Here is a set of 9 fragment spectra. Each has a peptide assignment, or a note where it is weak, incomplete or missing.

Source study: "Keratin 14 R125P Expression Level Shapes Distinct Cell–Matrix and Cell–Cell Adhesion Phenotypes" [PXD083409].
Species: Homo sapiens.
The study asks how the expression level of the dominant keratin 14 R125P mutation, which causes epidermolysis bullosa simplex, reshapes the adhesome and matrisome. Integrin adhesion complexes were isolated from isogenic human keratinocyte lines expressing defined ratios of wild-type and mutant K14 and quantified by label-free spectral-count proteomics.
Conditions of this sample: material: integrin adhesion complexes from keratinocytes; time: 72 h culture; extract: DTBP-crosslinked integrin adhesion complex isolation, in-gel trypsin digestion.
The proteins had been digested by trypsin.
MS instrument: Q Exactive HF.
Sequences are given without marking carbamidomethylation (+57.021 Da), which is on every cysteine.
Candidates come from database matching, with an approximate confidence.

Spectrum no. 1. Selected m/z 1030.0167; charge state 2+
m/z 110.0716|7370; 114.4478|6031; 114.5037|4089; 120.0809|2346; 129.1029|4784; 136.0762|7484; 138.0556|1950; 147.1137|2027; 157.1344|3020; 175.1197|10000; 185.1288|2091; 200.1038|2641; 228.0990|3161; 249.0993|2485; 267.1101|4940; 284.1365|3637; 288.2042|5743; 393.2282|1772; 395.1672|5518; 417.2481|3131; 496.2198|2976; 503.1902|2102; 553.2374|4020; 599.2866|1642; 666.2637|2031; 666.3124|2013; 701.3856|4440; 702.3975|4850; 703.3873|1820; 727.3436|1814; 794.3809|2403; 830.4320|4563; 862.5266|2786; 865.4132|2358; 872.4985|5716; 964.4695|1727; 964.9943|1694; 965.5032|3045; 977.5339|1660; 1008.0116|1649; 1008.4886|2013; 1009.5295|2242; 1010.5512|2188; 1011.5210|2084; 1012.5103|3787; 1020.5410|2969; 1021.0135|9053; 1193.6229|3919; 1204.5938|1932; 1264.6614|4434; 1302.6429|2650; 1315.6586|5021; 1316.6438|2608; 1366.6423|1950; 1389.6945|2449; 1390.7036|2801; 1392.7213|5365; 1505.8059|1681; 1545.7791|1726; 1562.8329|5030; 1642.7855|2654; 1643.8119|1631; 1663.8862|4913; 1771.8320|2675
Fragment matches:
y1	175.1197
y2	288.2042
y3	417.2481
y7	872.4985
y14++	830.4320
b2	200.1038
b6	599.2866
b7	727.3436
b15	1642.7855
b16	1771.8320
y11-NH3	1315.6586
parent-H2O++	1021.0135
F immonium	120.0809
Assignment: AQAEAQQPTFDALRDELR, 90%
Mods: none; Chemical formula: C87H139N27O31; Error: +2.8 ppm; Share of listed intensity explained: 26%; Precursor neutral mass: 2058.019 Da

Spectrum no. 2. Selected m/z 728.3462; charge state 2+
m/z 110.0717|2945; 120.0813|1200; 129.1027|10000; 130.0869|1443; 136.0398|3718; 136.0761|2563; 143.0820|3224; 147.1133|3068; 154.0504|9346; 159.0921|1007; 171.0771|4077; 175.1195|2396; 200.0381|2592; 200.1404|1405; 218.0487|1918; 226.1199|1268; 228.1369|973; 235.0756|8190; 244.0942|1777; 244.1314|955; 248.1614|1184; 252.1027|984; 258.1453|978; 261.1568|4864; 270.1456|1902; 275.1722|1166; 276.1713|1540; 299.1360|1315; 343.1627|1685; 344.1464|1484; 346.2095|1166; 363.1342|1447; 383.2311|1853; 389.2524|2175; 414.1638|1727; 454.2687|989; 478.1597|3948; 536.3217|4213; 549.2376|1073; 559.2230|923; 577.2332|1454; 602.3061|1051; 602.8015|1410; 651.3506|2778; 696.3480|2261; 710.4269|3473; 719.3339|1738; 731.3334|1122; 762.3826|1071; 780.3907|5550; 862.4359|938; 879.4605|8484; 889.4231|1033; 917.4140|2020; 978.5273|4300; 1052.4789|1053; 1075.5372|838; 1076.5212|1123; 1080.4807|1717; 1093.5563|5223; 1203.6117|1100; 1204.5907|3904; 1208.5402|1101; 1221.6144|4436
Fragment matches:
y1	147.1133
y2	261.1568
y3	389.2524
y4	536.3217
y5	651.3506
y6	780.3907
y7	879.4605
y8	978.5273
y9	1093.5563
y10	1221.6144
b2	235.0756
b3	363.1342
b4	478.1597
b5	577.2332
y1-H2O	129.1027
y1-NH3	130.0869
y2-NH3	244.1314
y6-H2O	762.3826
y7-NH3	862.4359
y9-H2O	1075.5372
y9-NH3	1076.5212
y10-H2O	1203.6117
y10-NH3	1204.5907
y10-H2O++	602.3061
y10-NH3++	602.8015
b2-CH4SO	171.0771
b3-CH4SO	299.1360
b4-CH4SO	414.1638
b5-H2O	559.2230
a5	549.2376
parent-CH4SO++	696.3480
parent-H2O++	719.3339
internal-QD	244.0942
internal-FK	276.1713
internal-QDV	343.1627
internal-VED	344.1464
F immonium	120.0813
Assignment: SM[Oxidation]QDVVEDFKNK, 99%
Mods: oxidation on M2; Chemical formula: C61H98N16O23S; Error: +4.6 ppm; Share of listed intensity explained: 66%; Precursor neutral mass: 1454.678 Da

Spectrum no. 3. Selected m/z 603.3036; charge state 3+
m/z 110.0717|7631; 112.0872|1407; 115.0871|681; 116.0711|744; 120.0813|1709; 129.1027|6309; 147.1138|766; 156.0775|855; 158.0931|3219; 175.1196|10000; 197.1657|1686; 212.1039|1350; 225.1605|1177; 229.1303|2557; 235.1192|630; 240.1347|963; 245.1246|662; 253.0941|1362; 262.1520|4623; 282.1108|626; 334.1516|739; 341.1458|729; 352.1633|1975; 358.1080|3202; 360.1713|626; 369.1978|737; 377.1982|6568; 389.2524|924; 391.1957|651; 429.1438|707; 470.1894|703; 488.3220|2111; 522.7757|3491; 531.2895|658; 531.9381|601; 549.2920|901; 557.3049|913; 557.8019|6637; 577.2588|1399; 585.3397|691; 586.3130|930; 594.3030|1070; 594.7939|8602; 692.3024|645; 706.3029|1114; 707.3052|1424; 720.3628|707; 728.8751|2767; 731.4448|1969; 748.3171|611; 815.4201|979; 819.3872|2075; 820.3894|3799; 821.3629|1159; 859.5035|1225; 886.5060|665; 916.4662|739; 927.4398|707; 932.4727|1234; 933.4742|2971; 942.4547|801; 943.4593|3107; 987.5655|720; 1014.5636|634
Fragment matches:
y1	175.1196
y3	389.2524
y4	488.3220
y6	731.4448
y7	859.5035
y8	987.5655
y12++	728.8751
y13+++	531.9381
b3	352.1633
b6	692.3024
y1-NH3	158.0931
y5-H2O	585.3397
y12-NH3++	720.3628
b3-H2O	334.1516
internal-PNE	341.1458
internal-PNEE	470.1894
H immonium	110.0717
R-NH3 immonium	112.0872
Assignment: VDHPNEEQQKDVTLR, 99%
Mods: none; Chemical formula: C75H122N24O28; Error: +1.6 ppm; Share of listed intensity explained: 31%; Precursor neutral mass: 1806.889 Da

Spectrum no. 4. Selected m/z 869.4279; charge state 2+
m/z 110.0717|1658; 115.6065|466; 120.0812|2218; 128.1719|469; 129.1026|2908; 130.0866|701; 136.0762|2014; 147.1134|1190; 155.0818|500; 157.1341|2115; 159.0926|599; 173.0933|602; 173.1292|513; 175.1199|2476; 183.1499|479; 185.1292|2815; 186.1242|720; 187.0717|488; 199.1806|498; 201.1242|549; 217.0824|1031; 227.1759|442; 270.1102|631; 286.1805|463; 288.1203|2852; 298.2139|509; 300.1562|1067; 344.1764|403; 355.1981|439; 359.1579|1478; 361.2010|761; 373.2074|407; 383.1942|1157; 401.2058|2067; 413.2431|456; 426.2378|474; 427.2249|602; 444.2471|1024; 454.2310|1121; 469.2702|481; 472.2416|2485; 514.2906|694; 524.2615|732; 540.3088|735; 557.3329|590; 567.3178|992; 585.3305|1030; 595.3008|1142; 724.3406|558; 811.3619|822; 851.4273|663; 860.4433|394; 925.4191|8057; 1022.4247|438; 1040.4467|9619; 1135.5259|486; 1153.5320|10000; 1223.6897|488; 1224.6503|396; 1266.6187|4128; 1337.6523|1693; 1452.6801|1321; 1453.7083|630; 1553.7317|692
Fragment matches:
y1	175.1199
y2	361.2010
y3	524.2615
y4	595.3008
y5	724.3406
y8	925.4191
y9	1040.4467
y10	1153.5320
y11	1266.6187
y12	1337.6523
y13	1452.6801
y14	1553.7317
b2	185.1292
b3	286.1805
b4	401.2058
b5	472.2416
b6	585.3305
y2-NH3	344.1764
y9-H2O	1022.4247
y10-H2O	1135.5259
b4-H2O	383.1942
b5-H2O	454.2310
b6-H2O	567.3178
a2	157.1341
a4	373.2074
a5	444.2471
a6	557.3329
internal-AT-H2O	155.0818
internal-AT	173.0933
internal-DA	187.0717
internal-LL-CO	199.1806
internal-TD	217.0824
internal-LL	227.1759
internal-ATD-H2O	270.1102
internal-ATD	288.1203
internal-ALL	298.2139
internal-DAL	300.1562
internal-ATDA	359.1579
internal-DALL	413.2431
Y immonium	136.0762
W immonium	159.0926
Assignment: LATDALLDGGSEAYWR, 99%
Mods: none; Chemical formula: C77H116N20O26; Error: +2.5 ppm; Share of listed intensity explained: 79%; Precursor neutral mass: 1736.841 Da

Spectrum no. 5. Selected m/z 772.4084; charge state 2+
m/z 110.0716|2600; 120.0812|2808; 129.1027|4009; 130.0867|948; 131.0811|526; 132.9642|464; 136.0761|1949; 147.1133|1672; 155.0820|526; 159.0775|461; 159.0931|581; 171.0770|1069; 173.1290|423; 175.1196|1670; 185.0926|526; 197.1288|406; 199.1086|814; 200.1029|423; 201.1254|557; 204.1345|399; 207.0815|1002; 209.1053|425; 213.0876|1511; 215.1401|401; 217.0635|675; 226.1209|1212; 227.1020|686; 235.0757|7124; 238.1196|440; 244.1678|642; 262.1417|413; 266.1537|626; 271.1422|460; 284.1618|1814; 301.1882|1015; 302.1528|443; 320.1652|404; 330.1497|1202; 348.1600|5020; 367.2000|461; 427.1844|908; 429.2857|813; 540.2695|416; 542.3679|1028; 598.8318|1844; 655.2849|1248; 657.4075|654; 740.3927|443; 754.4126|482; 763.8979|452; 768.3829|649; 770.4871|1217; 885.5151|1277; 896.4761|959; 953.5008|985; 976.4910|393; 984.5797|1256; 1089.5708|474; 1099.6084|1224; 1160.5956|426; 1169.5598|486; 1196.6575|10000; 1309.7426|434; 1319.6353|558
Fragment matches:
y1	147.1133
y2	244.1678
y3	301.1882
y4	429.2857
y5	542.3679
y7	770.4871
y8	885.5151
y9	984.5797
y10	1099.6084
y11	1196.6575
y11++	598.8318
y12	1309.7426
b2	235.0757
b3	348.1600
y1-H2O	129.1027
y1-NH3	130.0867
y3-NH3	284.1618
b2-CH4SO	171.0770
b2-H2O	217.0635
b3-H2O	330.1497
a2	207.0815
a3	320.1652
parent-NH3++	763.8979
internal-GP	155.0820
internal-SL-CO	173.1290
internal-PD-CO	185.0926
internal-SL	201.1254
internal-PD	213.0876
internal-PDVD	427.1844
internal-PDVDL	540.2695
Assignment: M[Oxidation]SLPDVDLDLKGPK, 99%
Mods: oxidation on M1; Chemical formula: C67H114N16O23S; Error: +3.8 ppm; Share of listed intensity explained: 66%; Precursor neutral mass: 1542.802 Da

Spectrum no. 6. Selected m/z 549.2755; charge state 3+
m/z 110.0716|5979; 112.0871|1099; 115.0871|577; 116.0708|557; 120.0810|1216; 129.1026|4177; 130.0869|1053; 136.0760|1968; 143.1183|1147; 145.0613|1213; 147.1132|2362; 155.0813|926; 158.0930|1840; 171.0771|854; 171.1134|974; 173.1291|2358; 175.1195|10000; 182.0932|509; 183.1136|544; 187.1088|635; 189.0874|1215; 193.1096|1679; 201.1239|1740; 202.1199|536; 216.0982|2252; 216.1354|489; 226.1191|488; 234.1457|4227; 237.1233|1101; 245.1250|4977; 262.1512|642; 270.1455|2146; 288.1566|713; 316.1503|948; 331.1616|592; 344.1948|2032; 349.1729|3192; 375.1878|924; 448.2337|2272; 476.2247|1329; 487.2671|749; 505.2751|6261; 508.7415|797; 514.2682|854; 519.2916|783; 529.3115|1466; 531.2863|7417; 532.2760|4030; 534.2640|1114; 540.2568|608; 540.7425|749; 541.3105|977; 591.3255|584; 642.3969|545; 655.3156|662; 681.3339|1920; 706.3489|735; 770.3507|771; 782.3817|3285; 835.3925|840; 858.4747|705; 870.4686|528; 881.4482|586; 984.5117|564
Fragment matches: no assignments
Assignment: no reliable match
Precursor neutral mass: 1644.805 Da

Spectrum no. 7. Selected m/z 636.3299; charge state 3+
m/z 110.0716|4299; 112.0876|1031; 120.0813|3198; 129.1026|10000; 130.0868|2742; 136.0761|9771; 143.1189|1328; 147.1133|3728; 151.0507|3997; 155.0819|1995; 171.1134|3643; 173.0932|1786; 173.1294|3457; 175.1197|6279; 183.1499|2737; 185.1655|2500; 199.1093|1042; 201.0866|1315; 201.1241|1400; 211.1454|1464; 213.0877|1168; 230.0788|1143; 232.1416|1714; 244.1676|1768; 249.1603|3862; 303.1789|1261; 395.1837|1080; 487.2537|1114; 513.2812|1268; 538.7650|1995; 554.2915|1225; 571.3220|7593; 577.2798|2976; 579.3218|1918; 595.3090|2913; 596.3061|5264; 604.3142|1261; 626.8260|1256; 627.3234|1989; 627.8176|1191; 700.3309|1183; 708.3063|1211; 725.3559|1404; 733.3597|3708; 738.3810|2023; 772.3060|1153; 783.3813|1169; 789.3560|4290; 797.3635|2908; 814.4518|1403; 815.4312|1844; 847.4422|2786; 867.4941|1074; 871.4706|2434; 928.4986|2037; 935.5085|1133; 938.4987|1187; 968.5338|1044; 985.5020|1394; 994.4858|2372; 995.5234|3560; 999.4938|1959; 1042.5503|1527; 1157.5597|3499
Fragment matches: no assignments
Assignment: none found
Precursor neutral mass: 1905.968 Da

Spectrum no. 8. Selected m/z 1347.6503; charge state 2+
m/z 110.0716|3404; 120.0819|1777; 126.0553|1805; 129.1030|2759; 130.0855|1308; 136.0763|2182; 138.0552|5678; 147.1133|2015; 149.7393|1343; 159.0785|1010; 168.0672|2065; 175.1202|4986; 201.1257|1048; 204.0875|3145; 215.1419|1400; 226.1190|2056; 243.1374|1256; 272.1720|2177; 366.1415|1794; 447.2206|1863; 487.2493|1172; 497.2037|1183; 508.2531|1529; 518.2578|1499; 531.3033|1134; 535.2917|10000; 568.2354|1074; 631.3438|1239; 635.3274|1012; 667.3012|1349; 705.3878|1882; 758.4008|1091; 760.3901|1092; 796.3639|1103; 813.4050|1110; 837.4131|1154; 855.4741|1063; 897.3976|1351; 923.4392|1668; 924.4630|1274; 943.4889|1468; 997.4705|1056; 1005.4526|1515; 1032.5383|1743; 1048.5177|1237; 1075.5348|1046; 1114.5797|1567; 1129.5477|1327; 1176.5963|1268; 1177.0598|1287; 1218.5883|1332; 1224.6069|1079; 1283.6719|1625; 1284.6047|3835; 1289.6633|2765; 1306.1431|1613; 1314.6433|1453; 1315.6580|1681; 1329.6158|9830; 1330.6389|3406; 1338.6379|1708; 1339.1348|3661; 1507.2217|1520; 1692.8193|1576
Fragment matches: no assignments
Assignment: not identified
Precursor neutral mass: 2693.286 Da

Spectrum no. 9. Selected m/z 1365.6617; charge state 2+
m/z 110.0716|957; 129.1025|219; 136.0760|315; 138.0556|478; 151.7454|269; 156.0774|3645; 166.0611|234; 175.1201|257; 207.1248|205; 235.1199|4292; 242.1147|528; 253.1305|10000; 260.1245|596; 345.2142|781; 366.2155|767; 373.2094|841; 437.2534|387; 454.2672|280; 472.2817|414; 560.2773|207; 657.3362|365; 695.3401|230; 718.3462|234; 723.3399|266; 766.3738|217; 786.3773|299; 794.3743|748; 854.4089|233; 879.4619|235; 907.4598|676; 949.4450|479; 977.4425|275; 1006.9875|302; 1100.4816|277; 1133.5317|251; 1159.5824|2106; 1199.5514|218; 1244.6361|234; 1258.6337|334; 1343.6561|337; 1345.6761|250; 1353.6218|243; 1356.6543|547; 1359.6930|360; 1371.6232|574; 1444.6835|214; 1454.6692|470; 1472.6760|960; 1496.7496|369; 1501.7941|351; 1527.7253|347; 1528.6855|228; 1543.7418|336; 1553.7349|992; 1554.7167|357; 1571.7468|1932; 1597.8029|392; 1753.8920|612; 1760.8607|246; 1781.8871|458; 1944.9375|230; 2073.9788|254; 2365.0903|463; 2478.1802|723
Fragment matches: no assignments
Assignment: unassigned
Precursor neutral mass: 2729.309 Da